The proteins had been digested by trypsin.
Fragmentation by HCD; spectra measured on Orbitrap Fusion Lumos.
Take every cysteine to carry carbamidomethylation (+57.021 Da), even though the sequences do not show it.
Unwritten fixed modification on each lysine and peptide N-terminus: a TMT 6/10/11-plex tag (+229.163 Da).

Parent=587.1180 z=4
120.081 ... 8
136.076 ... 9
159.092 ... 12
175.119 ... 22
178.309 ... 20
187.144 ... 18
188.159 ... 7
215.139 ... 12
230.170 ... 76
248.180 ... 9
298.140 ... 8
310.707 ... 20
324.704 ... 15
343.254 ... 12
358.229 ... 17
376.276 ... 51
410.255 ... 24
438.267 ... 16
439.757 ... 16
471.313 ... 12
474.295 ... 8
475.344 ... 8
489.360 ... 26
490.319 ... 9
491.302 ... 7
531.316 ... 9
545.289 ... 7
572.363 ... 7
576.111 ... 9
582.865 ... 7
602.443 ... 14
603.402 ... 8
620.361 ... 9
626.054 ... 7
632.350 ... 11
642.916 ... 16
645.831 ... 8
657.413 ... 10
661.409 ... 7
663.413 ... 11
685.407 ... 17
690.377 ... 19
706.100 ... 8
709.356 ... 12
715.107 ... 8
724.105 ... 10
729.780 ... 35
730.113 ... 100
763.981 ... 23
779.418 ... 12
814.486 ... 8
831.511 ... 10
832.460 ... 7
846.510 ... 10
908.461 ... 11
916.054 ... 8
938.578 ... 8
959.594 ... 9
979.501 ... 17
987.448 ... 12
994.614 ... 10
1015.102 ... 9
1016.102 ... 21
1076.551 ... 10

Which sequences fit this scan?
QITLEKLLEWTKR, confident

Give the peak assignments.
- y1, 175.12
- y4 2+, 410.26
- y6 2+, 531.32
- y12 2+, 994.61
- y12 3+, 663.41
- b1, 358.23
- b2, 471.31
- b3, 572.36
- b5, 814.49
- b7 2+, 642.92
- b9 2+, 763.98
- precursor-NH3 4+, 582.87
- imm W, 159.09
- cleaved tag, 230.17